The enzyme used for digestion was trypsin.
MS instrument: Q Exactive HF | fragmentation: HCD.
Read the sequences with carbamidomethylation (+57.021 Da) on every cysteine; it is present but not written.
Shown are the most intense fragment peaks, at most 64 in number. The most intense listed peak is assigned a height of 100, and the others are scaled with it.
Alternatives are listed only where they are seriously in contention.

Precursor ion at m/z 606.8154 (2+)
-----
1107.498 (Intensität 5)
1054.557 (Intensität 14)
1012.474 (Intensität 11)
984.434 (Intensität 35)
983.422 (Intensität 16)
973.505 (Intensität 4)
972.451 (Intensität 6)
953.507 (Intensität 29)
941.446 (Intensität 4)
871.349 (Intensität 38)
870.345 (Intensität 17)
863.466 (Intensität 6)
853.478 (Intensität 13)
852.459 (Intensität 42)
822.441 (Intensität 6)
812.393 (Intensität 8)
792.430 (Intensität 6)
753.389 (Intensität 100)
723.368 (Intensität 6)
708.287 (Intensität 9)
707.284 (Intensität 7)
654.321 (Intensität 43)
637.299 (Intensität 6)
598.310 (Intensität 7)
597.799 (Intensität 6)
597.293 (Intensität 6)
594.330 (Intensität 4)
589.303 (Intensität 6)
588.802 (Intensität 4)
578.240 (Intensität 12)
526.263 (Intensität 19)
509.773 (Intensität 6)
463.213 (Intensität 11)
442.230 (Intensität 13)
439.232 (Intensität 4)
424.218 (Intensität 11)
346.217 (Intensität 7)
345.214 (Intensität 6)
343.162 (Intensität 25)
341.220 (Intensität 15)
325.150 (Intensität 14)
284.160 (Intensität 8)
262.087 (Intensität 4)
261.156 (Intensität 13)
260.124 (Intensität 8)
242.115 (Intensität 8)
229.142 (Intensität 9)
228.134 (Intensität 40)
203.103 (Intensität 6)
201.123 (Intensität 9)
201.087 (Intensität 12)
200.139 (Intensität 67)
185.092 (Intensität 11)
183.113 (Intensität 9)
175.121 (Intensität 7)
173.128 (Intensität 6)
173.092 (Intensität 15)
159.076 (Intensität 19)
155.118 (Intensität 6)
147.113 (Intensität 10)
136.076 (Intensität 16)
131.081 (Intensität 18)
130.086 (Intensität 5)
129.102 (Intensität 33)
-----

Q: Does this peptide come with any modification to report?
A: Negative.

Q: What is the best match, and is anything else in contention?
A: SATTVVQSYTR (0.99)

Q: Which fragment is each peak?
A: [(131.081, "a2"), (136.076, "imm(Y)"), (159.076, "b2"), (173.092, "internal AT"), (173.128, "internal TV-CO"), (175.121, "y1"), (183.113, "internal TV-H2O"), (185.092, "internal TT-H2O"), (200.139, "internal VQ-CO"), (201.123, "internal TV"), (203.103, "internal TT"), (228.134, "internal VQ"), (242.115, "b3-H2O"), (260.124, "b3"), (343.162, "b4-H2O"), (439.232, "y3"), (442.230, "b5-H2O"), (526.263, "y4"), (598.310, "precursor-NH3²⁺"), (637.299, "y5-NH3"), (654.321, "y5"), (753.389, "y6"), (852.459, "y7"), (953.507, "y8"), (1054.557, "y9")]

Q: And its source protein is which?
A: Unconventional myosin-Ib (F2P81_021092, A0A6A4S2A2), residues 770 to 780 (other genes whose proteins hold it: 2).

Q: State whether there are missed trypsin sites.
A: No site was missed.